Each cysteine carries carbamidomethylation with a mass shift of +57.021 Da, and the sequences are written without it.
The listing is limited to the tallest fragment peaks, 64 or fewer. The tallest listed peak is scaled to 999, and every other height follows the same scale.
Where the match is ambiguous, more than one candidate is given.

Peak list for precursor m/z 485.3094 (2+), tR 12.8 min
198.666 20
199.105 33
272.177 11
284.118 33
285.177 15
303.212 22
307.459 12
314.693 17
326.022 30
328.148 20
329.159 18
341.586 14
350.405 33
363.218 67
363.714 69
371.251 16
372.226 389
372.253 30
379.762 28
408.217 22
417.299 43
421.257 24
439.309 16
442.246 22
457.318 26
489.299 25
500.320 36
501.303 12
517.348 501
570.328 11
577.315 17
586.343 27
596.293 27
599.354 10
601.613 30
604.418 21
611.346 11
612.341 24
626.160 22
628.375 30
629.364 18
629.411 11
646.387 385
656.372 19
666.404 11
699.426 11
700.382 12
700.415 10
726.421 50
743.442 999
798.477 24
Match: LIPETLKR, probability 98%
Precursor error: +2.5 ppm
Share of listed intensity explained: 76%
Backbone bonds with an ion: 4 of 7
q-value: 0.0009
Protein: Uncharacterized protein (A0AC11BDH1)
Position in protein: 346-353
Peaks accounted for: 303.212 is y2; 314.693 is y5-H2O++; 363.218 is y6-H2O++; 363.714 is y6-NH3++; 372.226 is y6++; 500.320 is y4-NH3; 517.348 is y4; 628.375 is y5-H2O; 629.364 is y5-NH3; 646.387 is y5; 726.421 is y6-NH3; 743.442 is y6

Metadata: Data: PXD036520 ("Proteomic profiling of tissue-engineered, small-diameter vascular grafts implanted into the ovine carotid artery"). The specimen is from Ovis aries. Enzyme used for proteolysis: trypsin. MS/MS acquired on timsTOF Pro.